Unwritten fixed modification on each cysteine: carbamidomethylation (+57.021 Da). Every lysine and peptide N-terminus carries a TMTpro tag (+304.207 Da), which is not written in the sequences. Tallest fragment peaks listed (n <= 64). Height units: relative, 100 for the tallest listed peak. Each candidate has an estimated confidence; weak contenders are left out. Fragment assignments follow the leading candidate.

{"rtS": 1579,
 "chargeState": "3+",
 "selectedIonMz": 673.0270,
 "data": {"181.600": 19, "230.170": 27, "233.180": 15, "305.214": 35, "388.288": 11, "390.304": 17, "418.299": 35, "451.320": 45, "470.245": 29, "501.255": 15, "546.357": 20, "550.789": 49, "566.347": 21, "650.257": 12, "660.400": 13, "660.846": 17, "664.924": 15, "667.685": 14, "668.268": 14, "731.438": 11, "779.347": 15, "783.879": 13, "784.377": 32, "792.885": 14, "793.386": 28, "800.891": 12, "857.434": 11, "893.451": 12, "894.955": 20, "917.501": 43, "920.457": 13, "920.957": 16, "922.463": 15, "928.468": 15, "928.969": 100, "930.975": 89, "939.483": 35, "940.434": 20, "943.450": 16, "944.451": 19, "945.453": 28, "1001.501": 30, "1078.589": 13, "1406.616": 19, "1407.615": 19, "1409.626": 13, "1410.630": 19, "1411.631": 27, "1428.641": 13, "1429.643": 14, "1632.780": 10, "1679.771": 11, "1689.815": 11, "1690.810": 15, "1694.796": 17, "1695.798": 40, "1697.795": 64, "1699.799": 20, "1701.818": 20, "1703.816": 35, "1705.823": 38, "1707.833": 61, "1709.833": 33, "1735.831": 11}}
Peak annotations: nothing assigned
Sequence: unknown
Measured neutral mass: 2016.059 Da

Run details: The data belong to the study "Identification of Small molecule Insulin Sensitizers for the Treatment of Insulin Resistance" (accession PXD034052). The sample is from Mus musculus. Recorded for this sample: multiplex: pooled TMTpro-16plex channels of mixed experimental conditions. Proteins were subjected to digestion with trypsin. The instrument was Orbitrap Eclipse, and the fragmentation method was HCD.